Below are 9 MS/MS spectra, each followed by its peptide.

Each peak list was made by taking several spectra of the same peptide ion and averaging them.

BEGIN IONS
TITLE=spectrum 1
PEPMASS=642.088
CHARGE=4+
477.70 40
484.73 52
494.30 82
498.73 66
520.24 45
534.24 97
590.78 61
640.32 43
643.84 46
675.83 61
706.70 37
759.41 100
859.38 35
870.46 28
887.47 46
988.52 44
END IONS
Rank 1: LTAYHESGHAIVALNTQGAHPIHK
Certainty: 0.90
Peak assignments: y4+ (494.30), y7+ +GAH (759.41), y8+ +Q (887.47), y9+ +T (988.52), y12++ +ALN (643.84), b8+ (859.38), b9++ +H (498.73), b10++ +A (534.24), b11++ +I (590.78), b12++ +V (640.32), b13++ +A (675.83)

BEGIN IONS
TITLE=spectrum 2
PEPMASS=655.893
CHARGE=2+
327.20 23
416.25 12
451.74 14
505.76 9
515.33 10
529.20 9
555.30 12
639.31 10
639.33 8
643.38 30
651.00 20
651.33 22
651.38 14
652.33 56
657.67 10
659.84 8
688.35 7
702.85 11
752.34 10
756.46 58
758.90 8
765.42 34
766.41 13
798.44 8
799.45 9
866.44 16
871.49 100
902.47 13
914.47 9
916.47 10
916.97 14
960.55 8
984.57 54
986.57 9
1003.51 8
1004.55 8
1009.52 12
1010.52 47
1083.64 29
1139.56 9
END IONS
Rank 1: LNVLDLQVQIR
Certainty: 0.99
Peak assignments: y3+ +QIR (416.25), y4+ +V (515.33), y5+ +Q (643.38), y6+ +L (756.46), y7+ +D (871.49), y8+ +L (984.57), y9+ +V (1083.64), b3+ +LNV (327.20), b5+ +LD (555.30)

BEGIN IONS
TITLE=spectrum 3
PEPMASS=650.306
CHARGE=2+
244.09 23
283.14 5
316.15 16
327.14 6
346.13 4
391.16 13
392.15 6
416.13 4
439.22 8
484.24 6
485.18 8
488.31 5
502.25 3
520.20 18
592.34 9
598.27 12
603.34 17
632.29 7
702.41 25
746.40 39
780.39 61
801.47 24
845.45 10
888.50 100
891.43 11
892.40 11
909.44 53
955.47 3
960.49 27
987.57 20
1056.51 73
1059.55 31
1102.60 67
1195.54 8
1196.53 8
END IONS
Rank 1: NEFEMGNALFK
Certainty: 0.90
Peak assignments: y5+ (592.34), y7+ +MG (780.39), y8+ +E (909.44), y9+ +F (1056.51), b2+ +NE (244.09), b3+ +F (391.16), b4+ +E (520.20), y8-H2O+ (891.43), y8-NH3+ (892.40)

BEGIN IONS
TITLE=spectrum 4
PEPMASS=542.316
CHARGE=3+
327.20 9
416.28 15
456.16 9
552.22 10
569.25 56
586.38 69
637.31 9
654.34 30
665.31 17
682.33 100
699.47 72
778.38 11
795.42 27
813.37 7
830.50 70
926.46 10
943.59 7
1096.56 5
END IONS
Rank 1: LPEDNLIMLGIVGIK
Certainty: 0.99
Peak assignments: y4+ (416.28), y6+ +GI (586.38), y7+ +L (699.47), y8+ +M (830.50), y9+ +I (943.59), b5+ (569.25), b6+ +L (682.33), b7+ +I (795.42), b8+ +M (926.46), b10+ +LG (1096.56), b5-NH3+ (552.22), b6-NH3+ (665.31), b7-NH3+ (778.38), a6+ (654.34), GIVG internal (327.20), PEDN internal (456.16)

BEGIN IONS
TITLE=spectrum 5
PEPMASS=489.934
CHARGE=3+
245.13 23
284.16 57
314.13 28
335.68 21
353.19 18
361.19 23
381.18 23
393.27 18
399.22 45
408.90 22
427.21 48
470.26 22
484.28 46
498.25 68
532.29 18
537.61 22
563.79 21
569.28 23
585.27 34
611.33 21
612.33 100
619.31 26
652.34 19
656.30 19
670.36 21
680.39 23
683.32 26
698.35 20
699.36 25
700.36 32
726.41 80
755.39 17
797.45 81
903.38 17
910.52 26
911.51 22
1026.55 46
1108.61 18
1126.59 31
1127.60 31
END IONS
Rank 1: LMPTDIAIESLHK
Certainty: 0.99
Peak assignments: y2+ +HK (284.16), y4+ +SL (484.28), y6+ +IE (726.41), y7+ +A (797.45), y7++ (399.22), y8+ +I (910.52), y10+ +TD (1126.59), y11++ +P (612.33), b2+ +LM (245.13), b12-H2O++ (652.34), PTD internal (314.13), PTDI internal (427.21), PTDIA internal (498.25), PTDIAI internal (611.33), y8+ isotope (911.51), y10+ isotope (1127.60)

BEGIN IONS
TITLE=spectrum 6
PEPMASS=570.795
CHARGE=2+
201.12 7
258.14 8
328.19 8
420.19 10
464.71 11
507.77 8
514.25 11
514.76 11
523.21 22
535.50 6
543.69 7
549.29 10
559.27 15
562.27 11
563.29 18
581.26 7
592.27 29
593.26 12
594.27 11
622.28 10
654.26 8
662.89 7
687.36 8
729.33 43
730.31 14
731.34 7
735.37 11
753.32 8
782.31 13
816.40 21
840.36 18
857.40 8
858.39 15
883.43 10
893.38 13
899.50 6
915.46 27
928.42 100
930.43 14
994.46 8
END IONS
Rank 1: LVAQHGEMQK
Certainty: 0.99
Peak assignments: y5+ (592.27), y6+ +H (729.33), y8+ +AQ (928.42), y8++ (464.71), y9++ +V (514.25), b7+ (735.37), b9+ +MQ (994.46), y2-NH3+ (258.14), y7-NH3+ (840.36), y7-H2O++ (420.19), prec-NH3++ (562.27), y9++ isotope (514.76), y5+ isotope (593.26)

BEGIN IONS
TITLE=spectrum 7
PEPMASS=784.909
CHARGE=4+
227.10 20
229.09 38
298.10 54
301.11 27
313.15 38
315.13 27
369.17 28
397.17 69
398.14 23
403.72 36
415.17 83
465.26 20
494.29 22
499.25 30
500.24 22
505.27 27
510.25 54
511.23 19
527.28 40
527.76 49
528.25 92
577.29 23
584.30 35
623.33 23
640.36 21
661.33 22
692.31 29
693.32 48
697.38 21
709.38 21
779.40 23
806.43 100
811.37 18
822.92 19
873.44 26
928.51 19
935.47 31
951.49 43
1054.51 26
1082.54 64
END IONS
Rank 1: NNWLPEGPITIGVTSGASTPDKVVEDALQK
Certainty: 0.90
Peak assignments: y15++ (779.40), y16++ +S (822.92), y17++ +T (873.44), y19++ +GV (951.49), b2+ +NN (229.09), b3+ +W (415.17), b4+ +L (528.25), b7+ +PEG (811.37), b3-NH3+ (398.14), b4-NH3+ (511.23)

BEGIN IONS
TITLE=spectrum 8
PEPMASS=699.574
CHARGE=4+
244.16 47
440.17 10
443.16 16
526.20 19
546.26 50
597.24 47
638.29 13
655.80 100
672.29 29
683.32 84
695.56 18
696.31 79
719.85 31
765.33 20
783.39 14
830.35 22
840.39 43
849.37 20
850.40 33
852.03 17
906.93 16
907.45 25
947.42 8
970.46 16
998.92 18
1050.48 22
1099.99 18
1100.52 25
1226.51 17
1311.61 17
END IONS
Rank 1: LHDC(cam)AVC(cam)QLEMKPGEGTSVHGNMPK
Certainty: 0.90
Peak assignments: y2+ +PK (244.16), y5+ +GNM (546.26), y6+ +H (683.32), y9+ +TSV (970.46), y13++ (655.80), y14++ +K (719.85), y19++ (1050.48), y20++ +V (1099.99), b4+ (526.20), b5+ +A (597.24), b6+ +V (696.31), b10+ (1226.51), b18-NH3++ (998.92), HGNM internal (440.17)

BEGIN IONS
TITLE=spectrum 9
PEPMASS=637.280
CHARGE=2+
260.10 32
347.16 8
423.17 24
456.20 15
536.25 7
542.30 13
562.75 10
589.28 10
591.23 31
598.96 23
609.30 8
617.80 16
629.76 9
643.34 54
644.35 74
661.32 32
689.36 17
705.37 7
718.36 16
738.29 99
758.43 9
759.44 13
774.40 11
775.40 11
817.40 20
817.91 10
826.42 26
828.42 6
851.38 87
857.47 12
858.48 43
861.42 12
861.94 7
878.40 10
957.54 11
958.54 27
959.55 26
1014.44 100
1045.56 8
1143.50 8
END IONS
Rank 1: MQYLFDEDGR
Certainty: 0.99
Peak assignments: y3+ +DGR (347.16), y5+ +DE (591.23), y6+ +F (738.29), y7+ +L (851.38), y8+ +Y (1014.44), b2+ +MQ (260.10), b3+ +Y (423.17), b4+ +L (536.25), y9-H2O++ (562.75)

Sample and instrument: Sample species: Zea mays. The method of fragmentation was CID.